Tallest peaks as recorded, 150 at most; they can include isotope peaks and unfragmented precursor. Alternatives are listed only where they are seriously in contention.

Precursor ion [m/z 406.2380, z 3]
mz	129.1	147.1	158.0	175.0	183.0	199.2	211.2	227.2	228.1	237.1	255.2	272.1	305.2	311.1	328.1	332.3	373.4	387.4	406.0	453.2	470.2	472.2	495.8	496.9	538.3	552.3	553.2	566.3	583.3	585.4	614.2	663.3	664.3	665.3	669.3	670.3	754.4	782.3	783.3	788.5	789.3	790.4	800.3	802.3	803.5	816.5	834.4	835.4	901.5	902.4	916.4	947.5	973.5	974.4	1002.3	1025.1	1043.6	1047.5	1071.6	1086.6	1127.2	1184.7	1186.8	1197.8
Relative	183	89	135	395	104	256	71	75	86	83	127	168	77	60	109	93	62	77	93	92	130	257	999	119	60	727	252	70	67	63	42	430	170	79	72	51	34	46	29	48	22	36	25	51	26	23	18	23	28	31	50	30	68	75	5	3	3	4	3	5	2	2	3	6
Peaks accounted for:
175.0: y(1)
453.2: y(3)
566.3: y(4)
663.3: y(5)
332.3: y(5) 2+
495.8: y(8) 2+
552.3: y(9) 2+
227.2: b(2)
158.0: y(1)-NH3
305.2: y(2)-NH3
916.4: y(7)-NH3
973.5: y(8)-NH3
199.2: a(2)
664.3: y(5) iso1
Likeliest peptide: ILGNRPIMFR (confidence 99%)
Molecular formula: C55H93N17O12S
Error: +0.9 ppm
Matched intensity: 54%
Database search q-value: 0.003
Observed mass: 1215.692 Da

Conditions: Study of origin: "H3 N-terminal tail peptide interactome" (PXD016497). Organism(s): Xenopus laevis. Sample details: material: egg extract; extract: biotinylated H3.3 N-terminal tail peptide pull-down, streptavidin beads. Protease used: trypsin. For these measurements the instrument was Orbitrap Fusion and fragmentation was done by HCD. The fragment scans are low resolution (about ±0.5 m/z).